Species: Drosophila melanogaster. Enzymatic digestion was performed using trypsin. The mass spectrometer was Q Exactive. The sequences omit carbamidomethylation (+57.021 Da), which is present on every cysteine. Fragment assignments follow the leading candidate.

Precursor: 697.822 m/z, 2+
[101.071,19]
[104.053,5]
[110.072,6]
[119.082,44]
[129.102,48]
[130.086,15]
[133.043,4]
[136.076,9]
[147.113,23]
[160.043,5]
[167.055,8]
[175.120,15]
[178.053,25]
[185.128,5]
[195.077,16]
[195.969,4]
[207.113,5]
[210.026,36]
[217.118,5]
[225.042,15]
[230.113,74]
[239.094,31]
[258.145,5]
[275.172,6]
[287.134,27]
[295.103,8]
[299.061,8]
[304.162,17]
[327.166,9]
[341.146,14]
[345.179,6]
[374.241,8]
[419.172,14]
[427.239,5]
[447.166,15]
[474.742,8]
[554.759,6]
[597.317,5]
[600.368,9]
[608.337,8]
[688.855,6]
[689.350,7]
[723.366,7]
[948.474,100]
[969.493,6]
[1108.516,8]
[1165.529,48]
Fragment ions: 147.113 (y(1) +K), 275.172 (y(2) +Q), 374.241 (y(3) +V), 608.337 (y(5) +SF), 723.366 (y(6) +D), 948.474 (y(8) +PQ), 474.742 (y(8)++), 1108.516 (y(9) +C), 554.759 (y(9)++), 1165.529 (y(10) +G), 230.113 (b(2) +TQ), 287.134 (b(3) +G), 447.166 (b(4) +C), 129.102 (y(1)-H2O), 130.086 (y(1)-NH3), 258.145 (y(2)-NH3), 419.172 (a(4)), 341.146 (internal-PQD), 101.071 (immonium Q), 133.043 (immonium C(cam))
Interpretation: TQGCPQDSFVQK
Conf.: confident, 99%
Molecular formula: C58H91N17O21S
Monoisotopic mass: 1393.6296 Da
Share of listed intensity explained: 59%
Bond coverage: 8 of 11
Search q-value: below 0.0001